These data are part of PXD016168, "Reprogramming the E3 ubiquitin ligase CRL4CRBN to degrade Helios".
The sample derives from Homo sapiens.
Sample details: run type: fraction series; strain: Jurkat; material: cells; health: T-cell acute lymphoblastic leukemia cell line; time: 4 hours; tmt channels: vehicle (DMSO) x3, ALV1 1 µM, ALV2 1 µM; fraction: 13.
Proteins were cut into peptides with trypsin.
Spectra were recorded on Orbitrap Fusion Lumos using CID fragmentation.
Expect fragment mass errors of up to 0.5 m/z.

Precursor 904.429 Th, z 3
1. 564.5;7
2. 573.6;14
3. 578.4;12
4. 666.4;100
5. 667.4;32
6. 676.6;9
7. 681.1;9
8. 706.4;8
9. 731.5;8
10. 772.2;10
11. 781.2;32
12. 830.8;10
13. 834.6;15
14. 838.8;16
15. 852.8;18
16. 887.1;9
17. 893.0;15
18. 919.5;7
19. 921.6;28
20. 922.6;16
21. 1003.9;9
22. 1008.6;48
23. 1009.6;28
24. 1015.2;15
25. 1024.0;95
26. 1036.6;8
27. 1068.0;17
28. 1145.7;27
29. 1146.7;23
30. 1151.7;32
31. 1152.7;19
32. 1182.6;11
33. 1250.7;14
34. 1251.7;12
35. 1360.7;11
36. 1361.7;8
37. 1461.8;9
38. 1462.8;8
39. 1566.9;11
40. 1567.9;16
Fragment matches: 564.5 y12-H2O++, 573.6 y12++, 578.4 y6, 666.4 b4, 667.4 b4 M+1, 676.6 b11++, 681.1 y14++, 706.4 y7, 731.5 y15++, 772.2 y16-H2O++, 781.2 y16++, 834.6 y9, 838.8 y17++, 852.8 b14++, 887.1 b15-H2O++, 919.5 b7-H2O, 921.6 y10, 922.6 y10 M+1, 1003.9 b18++, 1008.6 y11, 1009.6 y11 M+1, 1036.6 b8, 1145.7 y12, 1151.7 b9, 1152.7 b9 M+1, 1250.7 b10, 1251.7 b10 M+1, 1360.7 y14, 1361.7 y14 M+1, 1461.8 y15, 1462.8 y15 M+1, 1566.9 b13
Best candidate: (+229.16)-SAYDPSSVDVTSQHSSGAQSAASSR (firm, 99%)
Molecular formula: C107[13C]4H176N33[15N]O45 | Calculated mass: 2710.2633 Da | Explained intensity: 75% | Backbone bonds with an ion: 11 of 24 | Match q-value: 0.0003 | From protein: Centrosome-associated protein 350 (CEP350, Q5VT06) | Protein's organism: Homo sapiens | Measured neutral mass: 2710.265 Da | Stretches of unproven order: S1-D4, P5-V8, S12-Q13, G17-A18, S20-R25